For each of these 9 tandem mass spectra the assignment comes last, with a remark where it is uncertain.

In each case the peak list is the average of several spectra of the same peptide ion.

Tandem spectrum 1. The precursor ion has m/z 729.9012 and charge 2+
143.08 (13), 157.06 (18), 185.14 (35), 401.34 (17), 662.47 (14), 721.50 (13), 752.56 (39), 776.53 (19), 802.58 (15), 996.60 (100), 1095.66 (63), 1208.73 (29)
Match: SYLVDETLHLLR - highly likely
Mods: none | Molecular formula: C66H107N17O20 | Backbone bonds with an ion: 5 of 11
Fragment matches:
* 401.34 = y3
* 752.56 = y6
* 996.60 = y8
* 1095.66 = y9
* 1208.73 = y10
* 157.06 = y1-H2O

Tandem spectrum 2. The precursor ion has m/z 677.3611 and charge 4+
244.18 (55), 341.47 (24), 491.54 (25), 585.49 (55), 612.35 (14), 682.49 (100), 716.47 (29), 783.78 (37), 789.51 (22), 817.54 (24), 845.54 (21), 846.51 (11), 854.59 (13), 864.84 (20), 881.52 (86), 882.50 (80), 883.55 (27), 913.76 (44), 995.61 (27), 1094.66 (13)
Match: RM(ox)LETSFPGIHVILHNYPPPFPK - highly likely
Mods: oxidation on M2 | Molecular formula: C128H192N32O31S | Backbone bonds with an ion: 7 of 22
Fragment matches:
* 244.18 = y2
* 585.49 = y5
* 682.49 = y6
* 845.54 = y7
* 864.84 = y15++
* 913.76 = y16++
* 881.52 = b7
* 854.59 = b22+++
* 716.47 = b6-H2O
* 846.51 = y7 isotope

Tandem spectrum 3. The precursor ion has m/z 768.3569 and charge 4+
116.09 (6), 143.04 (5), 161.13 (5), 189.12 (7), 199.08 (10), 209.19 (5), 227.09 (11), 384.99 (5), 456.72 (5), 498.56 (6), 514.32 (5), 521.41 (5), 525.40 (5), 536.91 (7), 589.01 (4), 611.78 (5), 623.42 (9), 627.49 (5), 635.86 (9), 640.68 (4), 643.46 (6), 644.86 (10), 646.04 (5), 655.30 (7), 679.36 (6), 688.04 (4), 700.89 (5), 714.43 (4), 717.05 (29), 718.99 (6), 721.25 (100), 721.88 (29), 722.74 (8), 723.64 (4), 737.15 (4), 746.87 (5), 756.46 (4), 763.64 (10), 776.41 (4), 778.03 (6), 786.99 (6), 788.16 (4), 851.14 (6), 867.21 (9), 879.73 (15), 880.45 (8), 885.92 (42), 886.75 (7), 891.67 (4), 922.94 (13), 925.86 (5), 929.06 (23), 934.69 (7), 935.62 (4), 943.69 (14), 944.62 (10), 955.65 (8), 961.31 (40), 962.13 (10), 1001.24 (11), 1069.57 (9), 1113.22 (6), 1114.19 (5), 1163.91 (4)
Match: STPEGGTN(deam)TSHDQGQQSSTGAEGSQVPLRR - about even or STPEGGTNTSHDQGQ(deam)QSSTGAEGSQVPLRR - less likely or STPEGGTNTSHDQ(deam)GQQSSTGAEGSQVPLRR - less likely or STPEGGTNTSHDQGQQ(deam)SSTGAEGSQVPLRR - less likely
Fragment matches (top candidate):
* 521.41 = y9++
* 635.86 = y12++
* 679.36 = y13++
* 786.99 = y15++
* 851.14 = y16++
* 879.73 = y17++
* 943.69 = y18++
* 1001.24 = y19++
* 1069.57 = y20++
* 1113.22 = y21++
* 867.21 = y25+++
* 885.92 = y26+++
* 929.06 = y27+++
* 961.31 = y28+++
* 189.12 = b2
* 161.13 = a2
* 623.42 = y5-NH3 or y18-H2O+++

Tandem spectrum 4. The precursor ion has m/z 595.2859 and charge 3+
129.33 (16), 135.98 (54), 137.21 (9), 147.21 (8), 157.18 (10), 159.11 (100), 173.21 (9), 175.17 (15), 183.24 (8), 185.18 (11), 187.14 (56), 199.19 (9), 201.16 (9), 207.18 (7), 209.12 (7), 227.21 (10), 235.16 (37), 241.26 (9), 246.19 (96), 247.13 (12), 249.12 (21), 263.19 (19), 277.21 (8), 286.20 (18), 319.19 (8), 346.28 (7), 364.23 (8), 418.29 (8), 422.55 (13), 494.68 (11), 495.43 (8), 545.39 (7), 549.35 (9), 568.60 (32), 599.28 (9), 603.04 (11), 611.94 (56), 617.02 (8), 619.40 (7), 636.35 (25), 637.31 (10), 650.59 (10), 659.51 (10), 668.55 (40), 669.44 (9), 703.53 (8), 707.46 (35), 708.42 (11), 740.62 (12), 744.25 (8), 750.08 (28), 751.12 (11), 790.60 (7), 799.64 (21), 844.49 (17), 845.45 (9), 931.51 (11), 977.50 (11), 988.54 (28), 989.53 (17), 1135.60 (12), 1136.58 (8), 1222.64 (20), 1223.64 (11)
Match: SVVYLSFGSHASMGDAR - almost certain
Mods: none | Molecular formula: C77H118N22O25S | Backbone bonds with an ion: 14 of 16
Fragment matches:
* 175.17 = y1
* 246.19 = y2
* 418.29 = y4
* 549.35 = y5
* 636.35 = y6
* 707.46 = y7
* 844.49 = y8
* 931.51 = y9
* 988.54 = y10
* 1135.60 = y11
* 568.60 = y11++
* 1222.64 = y12
* 611.94 = y12++
* 668.55 = y13++
* 750.08 = y14++
* 799.64 = y15++
* 187.14 = b2
* 286.20 = b3
* 157.18 = y1-H2O
* 619.40 = y6-NH3
* 603.04 = y12-H2O++
* 659.51 = y13-H2O++
* 790.60 = y15-H2O++
* 545.39 = b5-NH3
* 703.53 = b14-H2O++
* 159.11 = a2
* 135.98 = immonium Y
* 637.31 = y6 isotope
* 708.42 = y7 isotope
* 845.45 = y8 isotope
* 989.53 = y10 isotope
* 1136.58 = y11 isotope
* 1223.64 = y12 isotope

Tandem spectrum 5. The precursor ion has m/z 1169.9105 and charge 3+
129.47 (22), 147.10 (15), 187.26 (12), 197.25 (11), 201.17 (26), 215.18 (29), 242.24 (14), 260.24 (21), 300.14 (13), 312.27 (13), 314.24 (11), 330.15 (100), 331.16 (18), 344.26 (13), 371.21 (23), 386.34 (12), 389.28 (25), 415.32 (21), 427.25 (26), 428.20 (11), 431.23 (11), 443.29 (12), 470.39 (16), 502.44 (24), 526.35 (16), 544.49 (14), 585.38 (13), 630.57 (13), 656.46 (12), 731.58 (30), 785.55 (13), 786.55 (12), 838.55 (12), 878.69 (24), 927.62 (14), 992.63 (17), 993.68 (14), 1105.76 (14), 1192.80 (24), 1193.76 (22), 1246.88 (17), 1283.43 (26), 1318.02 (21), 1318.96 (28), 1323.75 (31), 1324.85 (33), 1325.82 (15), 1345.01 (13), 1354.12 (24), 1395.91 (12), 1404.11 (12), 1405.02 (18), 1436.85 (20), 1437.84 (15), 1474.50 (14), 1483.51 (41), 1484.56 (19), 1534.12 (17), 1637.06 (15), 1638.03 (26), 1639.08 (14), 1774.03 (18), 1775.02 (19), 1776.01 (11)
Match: VDDLTGTTAAANNMMDIHSLIMSLNFTQIEIK - almost certain
Mods: none | Molecular formula: C150H247N39O51S3 | Backbone bonds with an ion: 19 of 31
Fragment matches:
* 147.10 = y1
* 260.24 = y2
* 389.28 = y3
* 502.44 = y4
* 630.57 = y5
* 731.58 = y6
* 992.63 = y8
* 1105.76 = y9
* 1192.80 = y10
* 1323.75 = y11
* 1436.85 = y12
* 1637.06 = y14
* 1774.03 = y15
* 1246.88 = y21++
* 1318.02 = y23++
* 1404.11 = y25++
* 215.18 = b2
* 330.15 = b3
* 443.29 = b4
* 242.24 = y2-H2O
* 371.21 = y3-H2O
* 197.25 = b2-H2O
* 312.27 = b3-H2O
* 526.35 = b5-H2O
* 187.26 = a2
* 415.32 = a4
* 927.62 = b18-H2O++ or b10-H2O
* 1193.76 = y10 isotope
* 1437.84 = y12 isotope
* 1775.02 = y15 isotope

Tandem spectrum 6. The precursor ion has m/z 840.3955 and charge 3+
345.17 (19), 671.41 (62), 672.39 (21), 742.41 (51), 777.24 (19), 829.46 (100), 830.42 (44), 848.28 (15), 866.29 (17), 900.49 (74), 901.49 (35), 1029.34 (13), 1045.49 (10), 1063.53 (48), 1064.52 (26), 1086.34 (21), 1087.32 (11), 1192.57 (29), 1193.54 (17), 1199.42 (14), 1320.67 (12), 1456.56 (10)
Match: SGDSDM(ox)SVAYGIQEYASAVVQAVR - almost certain
Mods: oxidation on M6 | Molecular formula: C106H167N29O40S | Backbone bonds with an ion: 11 of 23
Fragment matches:
* 345.17 = y3
* 671.41 = y6
* 742.41 = y7
* 829.46 = y8
* 900.49 = y9
* 1063.53 = y10
* 1192.57 = y11
* 1320.67 = y12
* 866.29 = b9
* 1029.34 = b10
* 1086.34 = b11
* 1199.42 = b12
* 1456.56 = b14
* 1045.49 = y10-H2O
* 777.24 = b8-H2O
* 848.28 = b9-H2O
* 672.39 = y6 isotope
* 830.42 = y8 isotope
* 901.49 = y9 isotope
* 1064.52 = y10 isotope
* 1087.32 = b11 isotope
* 1193.54 = y11 isotope

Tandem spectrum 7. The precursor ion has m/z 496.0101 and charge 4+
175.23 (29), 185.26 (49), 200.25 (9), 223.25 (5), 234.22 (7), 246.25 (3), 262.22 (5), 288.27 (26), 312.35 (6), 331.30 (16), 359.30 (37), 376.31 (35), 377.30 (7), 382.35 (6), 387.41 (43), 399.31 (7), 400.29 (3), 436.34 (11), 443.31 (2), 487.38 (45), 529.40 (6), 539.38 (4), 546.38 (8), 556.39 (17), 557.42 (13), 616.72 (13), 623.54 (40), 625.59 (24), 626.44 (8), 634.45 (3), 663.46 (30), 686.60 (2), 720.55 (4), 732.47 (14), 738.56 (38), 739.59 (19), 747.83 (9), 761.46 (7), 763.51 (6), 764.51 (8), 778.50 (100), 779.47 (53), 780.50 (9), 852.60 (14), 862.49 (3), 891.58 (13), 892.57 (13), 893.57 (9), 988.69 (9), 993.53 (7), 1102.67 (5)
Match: RMAQSSAFNHLDHVVIR - almost certain
Mods: none | Molecular formula: C85H137N29O24S | Backbone bonds with an ion: 9 of 16
Fragment matches:
* 175.23 = y1
* 387.41 = y3
* 623.54 = y5
* 312.35 = y5++
* 738.56 = y6
* 988.69 = y8
* 1102.67 = y9
* 625.59 = y10++
* 359.30 = b3
* 487.38 = b4
* 732.47 = b7
* 993.53 = b9
* 720.55 = y6-H2O
* 556.39 = b5-H2O
* 862.49 = b8-NH3
* 546.38 = a5
* 288.27 = y2 or b2
* 331.30 = a3 or b6++
* 739.59 = y6 isotope

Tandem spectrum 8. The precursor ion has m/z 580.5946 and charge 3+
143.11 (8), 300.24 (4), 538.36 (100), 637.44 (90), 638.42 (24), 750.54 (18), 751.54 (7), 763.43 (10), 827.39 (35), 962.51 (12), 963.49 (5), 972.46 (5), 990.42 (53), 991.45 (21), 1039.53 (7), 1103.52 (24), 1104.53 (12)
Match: SNHPM(ox)EDYLVAEYR - highly likely
Mods: oxidation on M5 | Molecular formula: C75H110N20O26S | Backbone bonds with an ion: 4 of 13
Fragment matches:
* 538.36 = y4
* 637.44 = y5
* 750.54 = y6
* 827.39 = b7
* 990.42 = b8
* 1103.52 = b9
* 972.46 = b8-H2O
* 638.42 = y5 isotope
* 751.54 = y6 isotope
* 991.45 = b8 isotope
* 1104.53 = b9 isotope

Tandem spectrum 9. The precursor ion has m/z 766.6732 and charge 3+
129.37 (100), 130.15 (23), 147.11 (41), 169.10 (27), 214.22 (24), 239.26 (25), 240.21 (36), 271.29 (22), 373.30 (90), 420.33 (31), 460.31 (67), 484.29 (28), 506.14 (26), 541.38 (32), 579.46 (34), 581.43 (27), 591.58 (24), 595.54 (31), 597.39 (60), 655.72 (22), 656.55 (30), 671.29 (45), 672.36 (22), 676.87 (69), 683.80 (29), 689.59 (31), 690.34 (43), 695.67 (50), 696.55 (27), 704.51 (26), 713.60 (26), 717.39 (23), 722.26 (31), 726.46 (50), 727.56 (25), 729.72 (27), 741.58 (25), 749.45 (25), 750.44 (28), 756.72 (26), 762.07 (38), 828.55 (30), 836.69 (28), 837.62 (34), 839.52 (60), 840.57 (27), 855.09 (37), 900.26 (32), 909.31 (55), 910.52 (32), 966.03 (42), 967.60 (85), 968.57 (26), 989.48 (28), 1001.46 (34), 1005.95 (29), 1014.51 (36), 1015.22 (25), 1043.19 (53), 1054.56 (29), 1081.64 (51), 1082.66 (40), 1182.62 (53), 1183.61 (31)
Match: VNGPNGSC(cam)SN(deam)GATNGALEHSPEK - more likely than not or VNGPNGSC(cam)SNGATN(deam)GALEHSPEK - less likely or VNGPN(deam)GSC(cam)SNGATNGALEHSPEK - less likely
Fragment matches (top candidate):
* 147.11 = y1
* 373.30 = y3
* 460.31 = y4
* 597.39 = y5
* 726.46 = y6
* 839.52 = y7
* 420.33 = y7++
* 910.52 = y8
* 967.60 = y9
* 484.29 = y9++
* 1081.64 = y10
* 541.38 = y10++
* 1182.62 = y11
* 655.72 = y13++
* 713.60 = y14++
* 909.31 = y18++
* 966.03 = y19++
* 1014.51 = y20++
* 676.87 = y20+++
* 1043.19 = y21++
* 214.22 = b2
* 271.29 = b3
* 704.51 = y14-H2O++
* 727.56 = y6 isotope
* 840.57 = y7 isotope
* 968.57 = y9 isotope
* 1082.66 = y10 isotope
* 1183.61 = y11 isotope

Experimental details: The sample was taken from Zea mays. Ions fragmented via HCD. Expect fragment mass errors of up to 0.5 m/z.